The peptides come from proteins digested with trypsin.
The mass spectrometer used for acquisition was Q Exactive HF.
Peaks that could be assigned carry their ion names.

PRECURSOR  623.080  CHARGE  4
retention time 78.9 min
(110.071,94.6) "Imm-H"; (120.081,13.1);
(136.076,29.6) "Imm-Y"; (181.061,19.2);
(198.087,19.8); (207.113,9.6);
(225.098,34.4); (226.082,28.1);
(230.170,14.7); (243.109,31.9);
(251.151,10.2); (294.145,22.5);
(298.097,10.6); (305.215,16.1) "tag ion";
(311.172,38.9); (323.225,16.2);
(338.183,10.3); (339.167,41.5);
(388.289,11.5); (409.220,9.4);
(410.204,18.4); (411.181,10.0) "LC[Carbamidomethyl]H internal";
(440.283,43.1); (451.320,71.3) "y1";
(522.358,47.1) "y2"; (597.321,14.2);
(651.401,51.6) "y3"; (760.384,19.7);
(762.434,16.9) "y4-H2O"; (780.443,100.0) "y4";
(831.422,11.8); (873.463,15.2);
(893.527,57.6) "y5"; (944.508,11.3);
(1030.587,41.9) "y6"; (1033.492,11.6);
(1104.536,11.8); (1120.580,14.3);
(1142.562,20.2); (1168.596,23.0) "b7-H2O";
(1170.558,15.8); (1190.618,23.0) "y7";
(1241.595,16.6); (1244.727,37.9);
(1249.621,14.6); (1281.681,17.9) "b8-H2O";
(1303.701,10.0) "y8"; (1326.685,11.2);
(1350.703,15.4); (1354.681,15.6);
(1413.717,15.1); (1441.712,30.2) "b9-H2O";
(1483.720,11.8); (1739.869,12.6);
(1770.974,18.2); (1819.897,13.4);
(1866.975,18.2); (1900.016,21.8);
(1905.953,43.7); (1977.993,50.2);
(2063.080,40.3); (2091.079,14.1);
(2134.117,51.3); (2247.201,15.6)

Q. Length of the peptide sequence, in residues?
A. Its length is 15 residues.

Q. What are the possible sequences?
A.
* [TMTpro]-QNIAYEYLC[Carbamidomethyl]HLEEAK[TMTpro], probability 99%

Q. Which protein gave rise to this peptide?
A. IQ motif containing GTPase activating protein 2 (Iqgap2, A0A8I6AM38), residues 34 to 48.

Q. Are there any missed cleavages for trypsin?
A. No missed cleavages.

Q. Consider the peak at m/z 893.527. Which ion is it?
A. The signal at m/z 893.527 is annotated y5: the last 5 residues (LEEAK), charge 1+.